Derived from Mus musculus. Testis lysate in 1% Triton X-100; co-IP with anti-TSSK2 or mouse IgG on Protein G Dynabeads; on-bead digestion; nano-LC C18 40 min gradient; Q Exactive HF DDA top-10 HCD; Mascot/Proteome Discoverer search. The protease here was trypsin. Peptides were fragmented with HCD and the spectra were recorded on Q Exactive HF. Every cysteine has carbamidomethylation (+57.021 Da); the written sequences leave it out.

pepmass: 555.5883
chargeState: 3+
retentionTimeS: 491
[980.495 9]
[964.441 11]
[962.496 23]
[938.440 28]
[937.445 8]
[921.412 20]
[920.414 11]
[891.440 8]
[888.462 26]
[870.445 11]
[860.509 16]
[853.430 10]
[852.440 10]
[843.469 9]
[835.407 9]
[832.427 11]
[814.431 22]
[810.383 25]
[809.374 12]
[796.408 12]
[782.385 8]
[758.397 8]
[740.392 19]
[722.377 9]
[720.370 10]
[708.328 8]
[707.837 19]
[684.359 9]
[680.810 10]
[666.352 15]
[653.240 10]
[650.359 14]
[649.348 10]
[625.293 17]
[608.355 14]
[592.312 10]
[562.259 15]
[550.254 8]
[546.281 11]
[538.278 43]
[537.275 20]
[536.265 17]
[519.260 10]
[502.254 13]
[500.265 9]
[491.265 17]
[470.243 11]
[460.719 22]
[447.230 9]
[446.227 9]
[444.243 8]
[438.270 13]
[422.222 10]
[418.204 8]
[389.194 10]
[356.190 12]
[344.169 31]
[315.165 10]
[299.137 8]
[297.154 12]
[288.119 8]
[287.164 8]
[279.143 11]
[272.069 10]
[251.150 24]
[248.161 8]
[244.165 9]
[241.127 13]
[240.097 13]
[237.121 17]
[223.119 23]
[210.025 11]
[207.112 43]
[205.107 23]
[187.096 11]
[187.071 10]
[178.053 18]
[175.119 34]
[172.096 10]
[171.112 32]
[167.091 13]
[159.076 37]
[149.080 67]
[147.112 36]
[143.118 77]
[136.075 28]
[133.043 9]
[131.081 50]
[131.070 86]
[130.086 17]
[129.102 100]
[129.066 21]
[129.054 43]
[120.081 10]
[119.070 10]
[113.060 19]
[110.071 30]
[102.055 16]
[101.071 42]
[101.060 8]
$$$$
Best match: SAEQGEVEN(deam)GRCVTK
Certainty: 0.85
Lower-ranked matches: none of these (0.15)
Mods: deamidation on N9; Molecular formula: C65H109N21O28S; Error: -2.5 ppm; Backbone bonds with an ion: 7 of 14; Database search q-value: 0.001; Source protein: Trafficking protein particle complex subunit 6B (Trappc6b, Q9D289); Neutral mass: 1663.743 Da; Residues the ladder does not order: S1-A2, G5-V7, N9-V13
Peak annotations:
101.07	Q immonium
102.06	E immonium
129.10	y1-H2O
130.09	y1-NH3
131.08	a2
133.04	C(cam) immonium
147.11	y1
159.08	b2
248.16	y2
288.12	b3
418.20	y7++
625.29	y11++
680.81	y12-NH3++
835.41	y7
964.44	y8